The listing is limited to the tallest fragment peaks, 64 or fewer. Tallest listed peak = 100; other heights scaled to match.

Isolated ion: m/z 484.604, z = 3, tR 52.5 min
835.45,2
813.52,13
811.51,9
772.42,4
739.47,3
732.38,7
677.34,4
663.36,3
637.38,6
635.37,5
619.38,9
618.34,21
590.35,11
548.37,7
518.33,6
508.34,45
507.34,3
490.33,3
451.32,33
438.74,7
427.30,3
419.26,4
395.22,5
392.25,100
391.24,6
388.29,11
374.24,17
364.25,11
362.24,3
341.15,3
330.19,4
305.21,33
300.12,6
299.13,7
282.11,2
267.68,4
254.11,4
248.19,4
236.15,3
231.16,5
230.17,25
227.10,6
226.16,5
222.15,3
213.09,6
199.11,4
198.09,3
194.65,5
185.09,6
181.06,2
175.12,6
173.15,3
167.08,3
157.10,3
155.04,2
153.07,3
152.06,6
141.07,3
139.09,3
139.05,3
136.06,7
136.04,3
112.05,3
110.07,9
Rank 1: (+304.21)-GPTGDDGPK(+304.21) - 0.90
Theoretical neutral mass: 1450.7913 Da | Matched intensity: 16% | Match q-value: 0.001 | From protein: Collagen alpha-2(XI) chain (COL11A2, P13942) | Position in protein: 1255-1263 | Protein's organism: Homo sapiens | Order taken from the database: P2-G4, D6-G7
Labelled peaks:
y_1^2: 226.16
intact tag: 305.21
b_1: 362.24
y_1: 451.32
y_2: 548.37
b_5: 732.38
y_5: 835.45

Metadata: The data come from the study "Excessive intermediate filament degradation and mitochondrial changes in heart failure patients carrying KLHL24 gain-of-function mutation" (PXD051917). The sample analysed here came from Homo sapiens. Enzyme: trypsin. Instrument: Orbitrap Exploris 480 (fragmentation by HCD).